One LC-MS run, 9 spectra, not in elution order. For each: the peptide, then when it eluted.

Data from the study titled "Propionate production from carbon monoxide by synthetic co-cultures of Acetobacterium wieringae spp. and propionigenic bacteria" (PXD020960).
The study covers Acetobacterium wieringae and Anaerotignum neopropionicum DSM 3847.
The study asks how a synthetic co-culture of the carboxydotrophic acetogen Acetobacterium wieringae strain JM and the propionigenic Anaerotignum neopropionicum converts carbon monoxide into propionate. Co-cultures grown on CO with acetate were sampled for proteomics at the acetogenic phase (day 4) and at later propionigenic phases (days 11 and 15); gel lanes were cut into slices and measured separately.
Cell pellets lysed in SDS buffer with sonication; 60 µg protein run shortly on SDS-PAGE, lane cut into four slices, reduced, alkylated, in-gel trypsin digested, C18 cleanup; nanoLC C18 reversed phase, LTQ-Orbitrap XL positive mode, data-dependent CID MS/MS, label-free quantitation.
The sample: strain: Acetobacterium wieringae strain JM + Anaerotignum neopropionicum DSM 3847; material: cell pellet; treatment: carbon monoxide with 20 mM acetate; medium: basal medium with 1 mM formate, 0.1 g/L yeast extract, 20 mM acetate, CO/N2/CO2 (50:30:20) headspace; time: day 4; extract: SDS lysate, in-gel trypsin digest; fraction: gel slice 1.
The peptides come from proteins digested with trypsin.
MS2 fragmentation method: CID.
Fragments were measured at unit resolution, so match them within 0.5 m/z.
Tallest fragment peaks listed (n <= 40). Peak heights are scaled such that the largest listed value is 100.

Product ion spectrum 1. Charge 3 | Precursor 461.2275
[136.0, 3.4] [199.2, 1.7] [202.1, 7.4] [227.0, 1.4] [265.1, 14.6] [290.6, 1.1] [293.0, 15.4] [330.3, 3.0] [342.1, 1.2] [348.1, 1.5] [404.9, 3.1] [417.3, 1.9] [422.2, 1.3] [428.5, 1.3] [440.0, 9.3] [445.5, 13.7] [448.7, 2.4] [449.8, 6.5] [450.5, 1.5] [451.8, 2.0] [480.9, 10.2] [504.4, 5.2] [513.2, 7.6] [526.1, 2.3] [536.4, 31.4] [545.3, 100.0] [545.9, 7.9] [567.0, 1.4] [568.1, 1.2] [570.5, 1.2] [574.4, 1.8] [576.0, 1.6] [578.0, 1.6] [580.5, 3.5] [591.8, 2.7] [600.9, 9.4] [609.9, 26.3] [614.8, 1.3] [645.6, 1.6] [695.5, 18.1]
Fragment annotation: 202.1 is y3 2+ | 265.1 is a2 or y6 3+ | 293.0 is b2 | 445.5 is y7 2+ | 480.9 is y8 2+ | 536.4 is y9-H2O 2+ | 545.3 is y9 2+ | 600.9 is y10-H2O 2+
Peptide candidates:
  YEEAPM[Oxidation]EIQKK, high
Elution time: 11.7 minutes

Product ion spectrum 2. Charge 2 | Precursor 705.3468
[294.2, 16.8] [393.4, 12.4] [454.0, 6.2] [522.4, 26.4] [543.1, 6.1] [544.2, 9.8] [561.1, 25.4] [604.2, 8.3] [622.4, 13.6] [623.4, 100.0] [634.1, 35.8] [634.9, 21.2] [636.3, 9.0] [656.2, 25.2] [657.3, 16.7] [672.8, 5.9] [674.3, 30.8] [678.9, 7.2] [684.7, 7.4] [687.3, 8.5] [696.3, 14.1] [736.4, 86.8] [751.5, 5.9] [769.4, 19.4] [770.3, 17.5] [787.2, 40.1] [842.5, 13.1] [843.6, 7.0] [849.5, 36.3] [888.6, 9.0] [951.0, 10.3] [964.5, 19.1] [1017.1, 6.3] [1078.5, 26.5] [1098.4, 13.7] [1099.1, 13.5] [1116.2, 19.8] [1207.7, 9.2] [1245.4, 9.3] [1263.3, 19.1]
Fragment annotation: 294.2 is y2 | 393.4 is y3 | 522.4 is y4 | 543.1 is b5-H2O | 544.2 is b5-NH3 | 561.1 is b5 | 604.2 is y10 2+ | 623.4 is y5 | 656.2 is b6-H2O | 674.3 is b6 | 696.3 is parent-H2O 2+ | 736.4 is y6 | 769.4 is b7-H2O | 787.2 is b7 | 849.5 is y7 | 964.5 is y8 | 1078.5 is y9 | 1098.4 is b10-H2O | 1116.2 is b10 | 1207.7 is y10 | 1245.4 is b11-H2O | 1263.3 is b11
Peptide candidates:
  SDENDLITEVFK, high
Elution time: 41.5 minutes

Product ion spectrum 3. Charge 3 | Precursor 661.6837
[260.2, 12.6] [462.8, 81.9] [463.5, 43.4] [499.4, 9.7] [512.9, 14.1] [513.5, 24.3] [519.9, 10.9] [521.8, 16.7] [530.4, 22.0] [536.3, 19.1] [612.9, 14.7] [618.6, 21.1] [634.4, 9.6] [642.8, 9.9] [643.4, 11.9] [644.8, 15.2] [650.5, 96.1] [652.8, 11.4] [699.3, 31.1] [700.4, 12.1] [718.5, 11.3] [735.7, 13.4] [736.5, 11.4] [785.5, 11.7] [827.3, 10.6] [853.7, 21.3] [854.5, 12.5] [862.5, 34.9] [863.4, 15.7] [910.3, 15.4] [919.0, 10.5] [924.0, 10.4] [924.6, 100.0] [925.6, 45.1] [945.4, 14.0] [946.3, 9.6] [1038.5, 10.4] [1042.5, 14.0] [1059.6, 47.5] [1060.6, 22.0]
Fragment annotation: 260.2 is y2 | 462.8 is y7 2+ | 513.5 is b5 | 519.9 is y8 2+ | 530.4 is b10 2+ | 536.3 is y4 | 642.8 is b12 2+ | 650.5 is y10 2+ | 699.3 is y5 | 700.4 is y5 isotope | 735.7 is y12 2+ | 785.5 is y13 2+ | 827.3 is y6 | 862.5 is b15 2+ | 919.0 is b16 2+ | 924.6 is y7 | 925.6 is y7 isotope | 945.4 is b9 | 946.3 is b9 isotope | 1038.5 is y8 | 1059.6 is b10 | 1060.6 is b10 isotope
Peptide candidates:
  IKTAVGNFNNPQYFELK, high
Elution time: 32.6 minutes

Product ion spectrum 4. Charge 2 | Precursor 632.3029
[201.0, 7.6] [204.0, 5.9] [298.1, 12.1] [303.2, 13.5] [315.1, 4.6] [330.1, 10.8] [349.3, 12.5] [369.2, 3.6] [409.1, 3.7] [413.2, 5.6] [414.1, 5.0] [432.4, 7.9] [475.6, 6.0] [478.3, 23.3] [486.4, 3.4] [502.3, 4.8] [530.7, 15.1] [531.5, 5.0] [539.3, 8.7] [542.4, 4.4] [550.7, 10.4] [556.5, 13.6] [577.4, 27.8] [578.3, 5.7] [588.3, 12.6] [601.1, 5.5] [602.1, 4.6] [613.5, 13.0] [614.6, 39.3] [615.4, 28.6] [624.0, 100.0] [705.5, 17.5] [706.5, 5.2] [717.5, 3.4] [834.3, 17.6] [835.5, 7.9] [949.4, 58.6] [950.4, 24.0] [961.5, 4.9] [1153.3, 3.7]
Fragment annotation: 298.1 is b2-NH3 | 315.1 is b2 | 349.3 is y3 | 413.2 is b3-NH3 | 475.6 is y8 2+ | 478.3 is y4 | 539.3 is y9 2+ | 542.4 is b4-NH3 | 577.4 is y5 | 578.3 is y5 isotope | 705.5 is y6 | 706.5 is y6 isotope | 834.3 is y7 | 835.5 is y7 isotope | 949.4 is y8 | 950.4 is y8 isotope
Peptide candidates:
  WQDEKVESSR, high
Elution time: 11.8 minutes

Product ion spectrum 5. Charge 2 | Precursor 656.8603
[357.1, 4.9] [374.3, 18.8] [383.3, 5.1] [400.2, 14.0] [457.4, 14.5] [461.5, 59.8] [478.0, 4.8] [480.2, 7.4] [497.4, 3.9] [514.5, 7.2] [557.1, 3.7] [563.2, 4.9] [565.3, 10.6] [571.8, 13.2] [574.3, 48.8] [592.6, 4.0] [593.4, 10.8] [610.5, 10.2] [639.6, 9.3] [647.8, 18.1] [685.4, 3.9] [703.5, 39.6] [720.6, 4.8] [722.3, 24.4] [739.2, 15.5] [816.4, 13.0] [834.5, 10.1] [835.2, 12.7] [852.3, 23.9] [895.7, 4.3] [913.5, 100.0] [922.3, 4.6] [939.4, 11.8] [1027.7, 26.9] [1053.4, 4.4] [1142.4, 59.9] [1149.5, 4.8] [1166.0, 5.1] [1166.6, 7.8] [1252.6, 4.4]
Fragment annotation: 357.1 is y3-NH3 | 374.3 is y3 | 383.3 is b4-NH3 | 400.2 is b4 | 457.4 is y8 2+ | 461.5 is y4 | 480.2 is b5-NH3 | 497.4 is b5 | 514.5 is y9 2+ | 571.8 is y10 2+ | 574.3 is y5 | 593.4 is b6-NH3 | 610.5 is b6 | 647.8 is parent-H2O 2+ | 685.4 is y6-H2O | 703.5 is y6 | 722.3 is b7-NH3 | 739.2 is b7 | 816.4 is y7 | 834.5 is b8-H2O | 835.2 is b8-NH3 | 852.3 is b8 | 895.7 is y8-H2O | 913.5 is y8 | 922.3 is b9-NH3 | 939.4 is b9 | 1027.7 is y9 | 1053.4 is b10 | 1142.4 is y10 | 1149.5 is b11-NH3 | 1166.6 is b11
Peptide candidates:
  AVDNPLELSNLK, high
Elution time: 32.5 minutes

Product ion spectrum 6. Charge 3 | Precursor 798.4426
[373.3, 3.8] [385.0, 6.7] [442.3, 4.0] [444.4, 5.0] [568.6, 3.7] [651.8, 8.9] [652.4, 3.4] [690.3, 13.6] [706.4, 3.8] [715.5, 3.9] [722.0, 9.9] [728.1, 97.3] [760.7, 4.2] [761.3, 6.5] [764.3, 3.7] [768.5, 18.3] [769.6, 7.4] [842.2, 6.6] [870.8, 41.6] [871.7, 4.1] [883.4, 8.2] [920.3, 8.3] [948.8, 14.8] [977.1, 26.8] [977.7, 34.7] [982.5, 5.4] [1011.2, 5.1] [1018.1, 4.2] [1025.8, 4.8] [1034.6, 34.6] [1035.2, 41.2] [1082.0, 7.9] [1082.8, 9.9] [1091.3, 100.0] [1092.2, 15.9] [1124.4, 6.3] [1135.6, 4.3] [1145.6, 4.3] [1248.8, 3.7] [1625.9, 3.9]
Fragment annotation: 373.3 is y3 | 385.0 is y7 2+ | 442.3 is y8 2+ | 444.4 is y4 | 568.6 is b12 2+ | 651.8 is y19 3+ | 690.3 is y20 3+ | 706.4 is b14 2+ | 728.1 is y21 3+ | 768.5 is y7 | 769.6 is y7 isotope | 842.2 is y15 2+ | 870.8 is y16 2+ | 883.4 is y8 | 920.3 is y17 2+ | 948.8 is y18 2+ | 977.1 is y19 2+ | 982.5 is y9 | 1011.2 is b20 2+ | 1034.6 is y20 2+ | 1082.0 is y21-H2O 2+ | 1091.3 is y21 2+ | 1124.4 is b22 2+ | 1135.6 is b12 | 1145.6 is y10 | 1248.8 is b13 | 1625.9 is b16
Peptide candidates:
  LVIDGGVGHTSVLYVDPVKAPEK, high
Elution time: 30.4 minutes

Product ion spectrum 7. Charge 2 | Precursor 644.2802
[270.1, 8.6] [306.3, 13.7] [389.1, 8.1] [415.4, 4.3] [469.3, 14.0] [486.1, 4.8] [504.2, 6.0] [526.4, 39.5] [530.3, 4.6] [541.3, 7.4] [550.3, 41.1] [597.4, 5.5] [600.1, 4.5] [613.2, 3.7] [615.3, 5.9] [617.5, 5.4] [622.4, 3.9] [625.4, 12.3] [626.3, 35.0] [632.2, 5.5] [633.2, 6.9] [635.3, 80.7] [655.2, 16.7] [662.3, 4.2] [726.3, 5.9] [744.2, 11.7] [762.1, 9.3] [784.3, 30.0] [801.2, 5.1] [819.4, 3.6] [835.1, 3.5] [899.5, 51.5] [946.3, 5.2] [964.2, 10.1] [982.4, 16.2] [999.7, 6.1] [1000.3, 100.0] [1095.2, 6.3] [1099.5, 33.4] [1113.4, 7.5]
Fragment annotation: 270.1 is b3-H2O | 306.3 is y2 | 389.1 is b4 | 469.3 is y3 | 504.2 is b5 | 526.4 is y4 | 550.3 is y9 2+ | 615.3 is b6-H2O | 633.2 is b6 | 635.3 is parent-H2O 2+ | 655.2 is y5 | 744.2 is b7-H2O | 762.1 is b7 | 784.3 is y6 | 801.2 is b8-H2O | 819.4 is b8 | 899.5 is y7 | 964.2 is b9-H2O | 982.4 is b9 | 1000.3 is y8 | 1099.5 is y9 | 1113.4 is b10
Peptide candidates:
  STVTDEEGYMR, high
Elution time: 18.0 minutes

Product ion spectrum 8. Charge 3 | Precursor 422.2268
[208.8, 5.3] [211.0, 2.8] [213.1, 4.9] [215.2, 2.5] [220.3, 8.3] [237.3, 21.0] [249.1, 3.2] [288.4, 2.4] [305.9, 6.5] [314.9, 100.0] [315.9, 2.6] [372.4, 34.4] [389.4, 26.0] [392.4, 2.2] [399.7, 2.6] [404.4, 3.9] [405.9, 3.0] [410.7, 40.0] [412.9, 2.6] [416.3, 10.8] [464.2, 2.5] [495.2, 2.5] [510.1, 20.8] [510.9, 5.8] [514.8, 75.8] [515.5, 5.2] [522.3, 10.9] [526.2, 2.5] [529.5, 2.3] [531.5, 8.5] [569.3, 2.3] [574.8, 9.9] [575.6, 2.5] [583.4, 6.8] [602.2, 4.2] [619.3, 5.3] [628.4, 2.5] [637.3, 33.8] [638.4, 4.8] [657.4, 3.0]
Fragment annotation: 237.3 is b2 | 288.4 is y2 | 314.9 is y5 2+ | 372.4 is y6 2+ | 389.4 is b4-H2O or y10 3+ | 514.8 is y9 2+ | 522.3 is b5 | 531.5 is y4 | 583.4 is y10 2+ | 628.4 is y5 | 637.3 is b6 | 638.4 is b6 isotope
Peptide candidates:
  VHGLDDPDKIR, high
Elution time: 14.4 minutes

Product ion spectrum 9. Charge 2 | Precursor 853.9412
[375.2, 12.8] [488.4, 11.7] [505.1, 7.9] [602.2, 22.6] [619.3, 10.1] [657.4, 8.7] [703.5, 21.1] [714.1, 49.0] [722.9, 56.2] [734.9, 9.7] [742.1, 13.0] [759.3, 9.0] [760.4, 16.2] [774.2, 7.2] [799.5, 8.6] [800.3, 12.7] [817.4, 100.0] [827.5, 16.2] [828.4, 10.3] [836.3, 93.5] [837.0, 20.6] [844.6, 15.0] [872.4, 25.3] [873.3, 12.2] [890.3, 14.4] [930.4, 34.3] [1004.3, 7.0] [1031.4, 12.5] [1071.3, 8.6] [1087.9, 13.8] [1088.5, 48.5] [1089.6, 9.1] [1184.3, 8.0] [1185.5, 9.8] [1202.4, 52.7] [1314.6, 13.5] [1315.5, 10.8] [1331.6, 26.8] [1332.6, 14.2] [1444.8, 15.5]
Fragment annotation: 375.2 is y3 | 488.4 is y4 | 505.1 is b4 | 602.2 is y5 or b5-NH3 | 619.3 is b5 | 657.4 is y12-H2O 2+ | 703.5 is y6 | 722.9 is y13 2+ | 759.3 is b7-H2O | 760.4 is b7-NH3 | 800.3 is y7-NH3 | 817.4 is y7 | 872.4 is b8-H2O | 890.3 is b8 | 930.4 is y8 | 1004.3 is b9 | 1031.4 is y9 | 1088.5 is y10 | 1089.6 is y10 isotope | 1185.5 is y11-NH3 | 1202.4 is y11 | 1314.6 is b12-H2O or y12-NH3 | 1331.6 is y12 | 1444.8 is y13
Peptide candidates:
  YVLENGTINTNLNNK, high
Elution time: 24.9 minutes